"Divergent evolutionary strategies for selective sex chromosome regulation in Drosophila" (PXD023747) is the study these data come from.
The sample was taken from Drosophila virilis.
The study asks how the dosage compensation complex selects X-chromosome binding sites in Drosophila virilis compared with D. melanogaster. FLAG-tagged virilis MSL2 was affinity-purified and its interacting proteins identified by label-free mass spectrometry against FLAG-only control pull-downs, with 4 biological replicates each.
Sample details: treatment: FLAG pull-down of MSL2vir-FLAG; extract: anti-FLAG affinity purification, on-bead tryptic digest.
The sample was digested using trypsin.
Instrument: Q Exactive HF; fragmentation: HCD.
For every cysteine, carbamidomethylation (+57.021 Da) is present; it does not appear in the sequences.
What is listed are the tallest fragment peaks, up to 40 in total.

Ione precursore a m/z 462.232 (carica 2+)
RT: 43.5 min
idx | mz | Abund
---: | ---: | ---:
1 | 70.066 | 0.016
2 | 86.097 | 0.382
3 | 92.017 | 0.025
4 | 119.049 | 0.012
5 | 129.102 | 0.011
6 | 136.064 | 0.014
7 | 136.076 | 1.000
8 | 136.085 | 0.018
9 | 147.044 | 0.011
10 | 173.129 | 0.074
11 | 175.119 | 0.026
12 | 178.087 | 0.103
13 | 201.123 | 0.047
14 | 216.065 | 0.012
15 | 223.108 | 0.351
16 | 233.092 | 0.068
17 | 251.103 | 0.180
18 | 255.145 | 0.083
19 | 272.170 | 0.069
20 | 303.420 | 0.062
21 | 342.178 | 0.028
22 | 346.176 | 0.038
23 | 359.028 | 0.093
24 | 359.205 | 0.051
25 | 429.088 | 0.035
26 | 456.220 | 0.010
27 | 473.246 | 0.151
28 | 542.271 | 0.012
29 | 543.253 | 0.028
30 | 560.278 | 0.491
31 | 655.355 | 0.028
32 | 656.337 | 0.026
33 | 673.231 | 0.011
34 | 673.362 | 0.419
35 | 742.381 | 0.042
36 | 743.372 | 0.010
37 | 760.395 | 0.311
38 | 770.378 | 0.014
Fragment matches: 70.066 [immonium P], 86.097 [immonium L/I], 136.076 [immonium Y], 173.129 [int(SL-CO)], 175.119 [y1+], 201.123 [int(SL)], 223.108 [a2+], 233.092 [b2-H2O+], 251.103 [b2+], 255.145 [y2-NH3+], 272.170 [y2+], 342.178 [y3-NH3+], 346.176 [b3-H2O+], 359.205 [y3+], 456.220 [y4-NH3+], 473.246 [y4+], 542.271 [y5-H2O+], 543.253 [y5-NH3+], 560.278 [y5+], 655.355 [y6-H2O+], 656.337 [y6-NH3+], 673.362 [y6+], 742.381 [y7-H2O+], 743.372 [y7-NH3+], 760.395 [y7+]
Candidate sequences: {"YSLSNSPR": 0.99}
Modifications: none
Matched intensity: 90%
Protein match: Uncharacterized protein (Dvir\GJ10887, B4M473)
Protein's organism: Drosophila virilis
Neutral mass: 922.449 Da
Residues whose order the peaks leave open: none